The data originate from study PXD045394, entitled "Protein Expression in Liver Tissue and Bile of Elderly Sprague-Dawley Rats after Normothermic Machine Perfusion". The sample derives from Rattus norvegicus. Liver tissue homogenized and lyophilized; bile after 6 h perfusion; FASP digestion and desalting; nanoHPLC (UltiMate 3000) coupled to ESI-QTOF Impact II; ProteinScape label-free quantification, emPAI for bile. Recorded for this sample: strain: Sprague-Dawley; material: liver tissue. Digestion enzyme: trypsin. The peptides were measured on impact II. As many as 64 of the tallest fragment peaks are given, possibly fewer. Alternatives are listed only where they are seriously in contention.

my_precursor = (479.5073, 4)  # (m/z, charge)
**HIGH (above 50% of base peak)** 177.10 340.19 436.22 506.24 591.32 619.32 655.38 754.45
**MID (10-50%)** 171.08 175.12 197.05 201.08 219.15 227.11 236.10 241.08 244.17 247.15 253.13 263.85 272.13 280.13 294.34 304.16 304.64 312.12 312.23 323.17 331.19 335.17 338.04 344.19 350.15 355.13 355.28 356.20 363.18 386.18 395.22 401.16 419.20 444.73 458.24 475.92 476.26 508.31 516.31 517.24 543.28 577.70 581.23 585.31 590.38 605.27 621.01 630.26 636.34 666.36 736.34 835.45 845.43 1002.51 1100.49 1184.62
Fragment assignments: 335.17 = y3 +GMK; 436.22 = y4 +T; 636.34 = y6 +LS; 272.13 = b2 +RD; 419.20 = b3 +F; 506.24 = b4 +S; 619.32 = b5 +L
Plausible peptides:
  RDFSLLPELHALSTGMK (prob. 90%)
Chemical formula: C85H139N23O25S
Calculated mass: 1914.0033 Da
Precursor error: -1.7 ppm
Explained intensity: 16%
Bonds covered: 7 of 16
From protein: Peroxisomal acyl-coenzyme A oxidase 2 (Acox2, P97562)
Species: Rattus norvegicus
Measured neutral mass: 1914.000 Da
Order taken from the database: R1-D2, L6-A11, L12-S13, G15-K17